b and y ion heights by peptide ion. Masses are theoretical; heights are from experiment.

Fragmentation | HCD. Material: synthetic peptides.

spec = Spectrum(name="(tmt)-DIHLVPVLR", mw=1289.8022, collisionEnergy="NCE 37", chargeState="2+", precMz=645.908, mzs=[175.119, 288.203, 345.197, 354.716, 404.250, 417.271, 452.776, 458.281, 484.324, 502.311, 583.393, 595.340, 696.477, 708.424, 807.493, 833.536, 946.620, 1003.614], intensities=[93, 10, 100, 22, 20, 4, 4, 52, 51, 6, 29, 97, 44, 94, 83, 61, 82, 8], label=["y1", "y2", "b1", "b4^2", "b5^2", "y7^2", "b6^2", "b2", "y4", "b7^2", "y5", "b3", "y6", "b4", "b5", "y7", "y8", "b7"])

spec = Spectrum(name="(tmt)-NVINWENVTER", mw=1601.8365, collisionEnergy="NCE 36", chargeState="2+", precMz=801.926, mzs=[175.119, 304.162, 344.213, 405.209, 443.282, 504.278, 556.366, 618.321, 670.409, 747.363, 856.488, 933.442, 985.530, 1047.485, 1099.573, 1160.569, 1198.642, 1259.638, 1428.732], intensities=[82, 10, 100, 9, 93, 10, 66, 51, 90, 16, 38, 37, 56, 67, 52, 68, 11, 40, 31], label=["y1", "y2", "b1", "y3", "b2", "y4", "b3", "y5", "b4", "y6", "b5", "y7", "b6", "y8", "b7", "y9", "b8", "y10", "b10"])

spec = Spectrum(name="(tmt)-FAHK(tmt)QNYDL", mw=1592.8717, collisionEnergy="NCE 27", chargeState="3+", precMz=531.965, mzs=[132.102, 247.129, 293.171, 410.192, 448.276, 471.800, 524.235, 535.829, 585.335, 592.851, 652.294, 674.382, 731.896, 1009.552], intensities=[7, 20, 20, 7, 27, 100, 7, 87, 7, 73, 7, 33, 53, 13], label=["y1", "y2", "b3^2", "y3", "b2", "b4^2", "y4", "b5^2", "b3", "b6^2", "y5", "b7^2", "b8^2", "y6"])

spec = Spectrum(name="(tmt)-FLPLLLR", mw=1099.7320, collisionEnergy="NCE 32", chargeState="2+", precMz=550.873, mzs=[175.119, 288.203, 377.239, 401.287, 490.323, 611.424, 700.460, 724.508, 813.544, 926.628], intensities=[100, 6, 36, 5, 59, 37, 59, 25, 76, 28], label=["y1", "y2", "b1", "y3", "b2", "y5", "b4", "y6", "b5", "b6"])

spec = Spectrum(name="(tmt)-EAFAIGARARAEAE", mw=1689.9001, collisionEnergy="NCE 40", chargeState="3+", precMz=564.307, mzs=[148.060, 219.098, 359.213, 401.712, 430.250, 437.230, 465.741, 522.283, 523.303, 557.802, 558.822, 575.278, 577.318, 631.336, 646.315, 648.355, 666.855, 736.912, 761.440, 818.461, 930.475, 1114.596], intensities=[27, 15, 15, 2, 35, 3, 5, 4, 8, 5, 3, 3, 64, 7, 14, 100, 42, 2, 8, 5, 4, 2], label=["y1", "y2", "b1", "y7^2", "b2", "y8^2", "y9^2", "y10^2", "b8^2", "y11^2", "b9^2", "y5", "b3", "y12^2", "y6", "b4", "y13^2", "b12^2", "b5", "b6", "y9", "y11"])

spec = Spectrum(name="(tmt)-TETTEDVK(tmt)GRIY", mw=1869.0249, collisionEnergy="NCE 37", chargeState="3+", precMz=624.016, mzs=[182.081, 295.165, 331.218, 460.260, 482.811, 508.288, 540.324, 561.308, 655.369, 662.356, 681.879, 705.893, 710.390, 770.414, 791.398, 906.425, 1005.494], intensities=[8, 4, 12, 20, 100, 8, 20, 16, 4, 12, 20, 16, 12, 12, 12, 48, 4], label=["y1", "y2", "b1", "b2", "y6^2", "y4", "y7^2", "b3", "y9^2", "b4", "b8^2", "y10^2", "b9^2", "y11^2", "b5", "b6", "b7"])

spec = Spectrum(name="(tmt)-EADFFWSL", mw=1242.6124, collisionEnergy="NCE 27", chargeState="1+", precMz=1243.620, mzs=[359.213, 405.213, 430.250, 545.277, 692.345, 839.414, 1025.493, 1112.525], intensities=[24, 2, 18, 100, 50, 65, 17, 6], label=["b1", "y3", "b2", "b3", "b4", "b5", "b6", "b7"])

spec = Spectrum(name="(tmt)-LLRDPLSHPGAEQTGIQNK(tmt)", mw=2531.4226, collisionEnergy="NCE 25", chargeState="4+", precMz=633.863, mzs=[309.692, 364.237, 366.234, 376.276, 394.745, 445.269, 462.940, 490.319, 505.954, 548.640, 581.351, 582.323, 601.330, 602.662, 618.377, 639.025, 681.711, 686.375, 693.906, 719.725, 731.461, 758.428, 788.483, 822.457, 872.981, 889.530, 901.492, 903.489, 958.034, 1161.694], intensities=[26, 13, 8, 23, 5, 8, 3, 69, 8, 31, 26, 23, 100, 3, 97, 46, 41, 8, 5, 13, 8, 15, 21, 21, 13, 10, 46, 5, 33, 3], label=["y3^2", "b4^2", "y4^2", "y1", "y5^2", "y6^2", "b11^3", "y2", "b12^3", "b13^3", "b8^2", "b14^3", "b15^3", "y15^3", "y3", "b16^3", "b17^3", "y11^2", "b11^2", "b18^3", "y4", "b12^2", "y5", "b13^2", "b14^2", "y6", "b15^2", "y15^2", "b16^2", "b8"])

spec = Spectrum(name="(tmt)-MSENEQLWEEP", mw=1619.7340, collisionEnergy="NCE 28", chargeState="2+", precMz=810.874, mzs=[116.071, 245.113, 361.211, 374.156, 560.235, 577.285, 691.328, 820.371, 948.429, 1044.463, 1061.513, 1247.593, 1376.635, 1505.678], intensities=[24, 4, 2, 4, 2, 4, 6, 13, 58, 5, 100, 22, 21, 10], label=["y1", "y2", "b1", "y3", "y4", "b3", "b4", "b5", "b6", "y8", "b7", "b8", "b9", "b10"])

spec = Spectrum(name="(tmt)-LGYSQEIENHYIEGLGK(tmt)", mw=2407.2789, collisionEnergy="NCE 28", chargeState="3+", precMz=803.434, mzs=[343.254, 376.276, 433.297, 546.381, 573.329, 603.403, 630.351, 694.872, 700.854, 732.445, 751.414, 782.386, 838.928, 845.529, 903.449, 907.472, 931.960, 988.502, 1008.593, 1020.556, 1149.599, 1263.642], intensities=[11, 24, 49, 19, 21, 68, 13, 9, 91, 70, 12, 100, 67, 85, 71, 26, 26, 19, 50, 18, 17, 31], label=["b1", "y1", "y2", "y3", "y8^2", "y4", "y9^2", "y10^2", "b10^2", "y5", "y11^2", "b11^2", "b12^2", "y6", "b13^2", "b6", "b14^2", "b15^2", "y7", "b7", "b8", "b9"])

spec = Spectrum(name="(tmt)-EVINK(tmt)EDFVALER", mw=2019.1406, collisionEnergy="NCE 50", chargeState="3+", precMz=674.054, mzs=[175.119, 304.162, 359.213, 417.246, 458.281, 488.283, 521.837, 571.365, 586.358, 587.351, 643.871, 685.408, 717.406, 734.420, 849.446, 978.489], intensities=[81, 11, 100, 7, 57, 11, 5, 23, 5, 6, 52, 15, 8, 30, 8, 3], label=["y1", "y2", "b1", "y3", "b2", "y4", "b5^2", "b3", "b6^2", "y5", "b7^2", "b4", "b8^2", "y6", "y7", "y8"])